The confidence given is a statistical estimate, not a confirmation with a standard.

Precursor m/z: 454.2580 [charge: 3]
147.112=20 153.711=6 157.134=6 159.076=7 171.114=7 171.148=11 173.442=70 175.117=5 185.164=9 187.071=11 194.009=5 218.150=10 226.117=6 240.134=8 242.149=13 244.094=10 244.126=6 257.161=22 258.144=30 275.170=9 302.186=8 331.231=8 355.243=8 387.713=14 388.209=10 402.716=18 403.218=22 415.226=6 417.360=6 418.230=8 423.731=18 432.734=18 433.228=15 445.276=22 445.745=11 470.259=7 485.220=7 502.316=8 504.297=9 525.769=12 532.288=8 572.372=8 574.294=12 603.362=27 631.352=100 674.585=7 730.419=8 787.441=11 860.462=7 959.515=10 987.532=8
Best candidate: VVRFEVGEGIQK
Conf.: 0.99
Calculated mass: 1359.7510 Da
Intensity explained: 43%
Cleavages seen: 9 of 11
Observed mass: 1359.752 Da
Order not shown by the fragments: G9-I10
Peak annotations:
m/z 147.112: y1
m/z 171.148: a2
m/z 244.094: internal-GEG
m/z 257.161: y2-H2O
m/z 258.144: y2-NH3
m/z 275.170: y2
m/z 355.243: b3
m/z 388.209: y10(3+)
m/z 445.276: y4
m/z 502.316: b4
m/z 532.288: internal-VRFE
m/z 603.362: a5
m/z 631.352: b5
m/z 730.419: b6
m/z 787.441: b7

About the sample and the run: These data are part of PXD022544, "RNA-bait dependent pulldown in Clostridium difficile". The sample under study is from Clostridioides difficile 630. Recorded for this sample: strain: 630; material: cell lysate; extract: RNA-bait pull-down eluate (streptavidin beads). The enzyme used for digestion was trypsin. The instrument in this experiment was Orbitrap Fusion; ions were fragmented by HCD.